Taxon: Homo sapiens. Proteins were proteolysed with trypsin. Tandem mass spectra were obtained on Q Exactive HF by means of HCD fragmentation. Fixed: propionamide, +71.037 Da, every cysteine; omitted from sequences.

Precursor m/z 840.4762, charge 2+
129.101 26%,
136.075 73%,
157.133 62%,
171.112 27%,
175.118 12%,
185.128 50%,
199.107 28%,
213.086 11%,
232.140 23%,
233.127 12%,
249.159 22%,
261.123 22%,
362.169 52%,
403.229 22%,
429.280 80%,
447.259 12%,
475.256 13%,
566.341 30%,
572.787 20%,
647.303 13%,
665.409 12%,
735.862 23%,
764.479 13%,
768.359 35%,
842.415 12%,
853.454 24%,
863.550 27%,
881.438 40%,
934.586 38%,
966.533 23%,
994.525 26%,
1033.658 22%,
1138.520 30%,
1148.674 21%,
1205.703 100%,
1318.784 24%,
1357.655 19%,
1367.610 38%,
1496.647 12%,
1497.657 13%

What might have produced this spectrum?
TPYLGDVAVVVHPGKK, very strong, 99%

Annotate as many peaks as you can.
429.280 [y4], 566.341 [y5], 665.409 [y6], 764.479 [y7], 863.550 [y8], 934.586 [y9], 1033.658 [y10], 1148.674 [y11], 1205.703 [y12], 1318.784 [y13], 199.107 [b2], 362.169 [b3], 475.256 [b4], 647.303 [b6], 129.101 [y1-H2O], 171.112 [a2], 447.259 [a4], 233.127 [PY-CO internal], 261.123 [PY internal], 136.075 [immonium Y]